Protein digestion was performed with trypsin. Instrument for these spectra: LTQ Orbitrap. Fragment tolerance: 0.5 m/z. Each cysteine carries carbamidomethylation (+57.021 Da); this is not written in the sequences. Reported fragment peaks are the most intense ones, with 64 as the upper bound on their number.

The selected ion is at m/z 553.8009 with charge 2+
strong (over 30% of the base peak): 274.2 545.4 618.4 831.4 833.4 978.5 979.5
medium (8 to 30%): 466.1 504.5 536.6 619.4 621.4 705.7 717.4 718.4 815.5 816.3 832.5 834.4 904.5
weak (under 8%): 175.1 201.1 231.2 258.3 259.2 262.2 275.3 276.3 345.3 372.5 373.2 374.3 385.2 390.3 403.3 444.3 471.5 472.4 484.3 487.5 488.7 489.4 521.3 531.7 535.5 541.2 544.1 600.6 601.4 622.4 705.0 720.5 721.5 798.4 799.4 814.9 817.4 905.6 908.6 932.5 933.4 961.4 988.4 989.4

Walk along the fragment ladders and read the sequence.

Since the precursor at m/z 553.8009 has charge 2+, its neutral mass is 1105.587 Da.

y fragments, read from the C-terminus, starting with one water and one proton (19.018):
y1 175.1: +156.1 = R
y2 274.2: +99.1 = V
y3 403.3: +129.1 = E
y5 618.4: +215.1 = a gap that could be K/Q + S, or N + T
y6 717.4: +99.0 = V
y7 831.4: +114.0 = N
y8 978.5: +147.1 = F
From the last y ion to the whole peptide (MH+): 128.1 = K/Q

b ladder from the N-terminus, baseline proton = 1.007:
b ion 390.3: +389.3 = unidentified residues
b ion 489.4: +99.1 = V
b ion 833.4: +344.0 = unidentified residues
b ion 932.5: +99.1 = V
Step from the last b ion to MH+ less water: 156.1 = R

Partial sequence: (K/Q)FNV(215.1 Da)EVR.

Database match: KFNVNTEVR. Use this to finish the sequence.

215.1: NT, 215.091 by calculation
The peptide's calculated mass is 1105.588 Da.

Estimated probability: 99%
Explained peaks: y8 = 978.5, y7 = 831.4, y2 = 274.2, b7 = 833.4, y5 = 618.4, y8 13C = 979.5, y7 13C = 832.5, y6 = 717.4, b7 13C = 834.4, b7-NH3 = 816.3, a8 = 904.5, y5 13C = 619.4, y6 13C = 718.4, b7-H2O = 815.5, y1 = 175.1, b8 = 932.5, b7-NH3 13C = 817.4, b3-NH3 = 373.2, b4 = 489.4, y3-H2O = 385.2, b2-NH3 = 259.2, y8-NH3 = 961.4, y3 = 403.3, y5-NH3 = 601.4, b2-H2O = 258.3, b3 = 390.3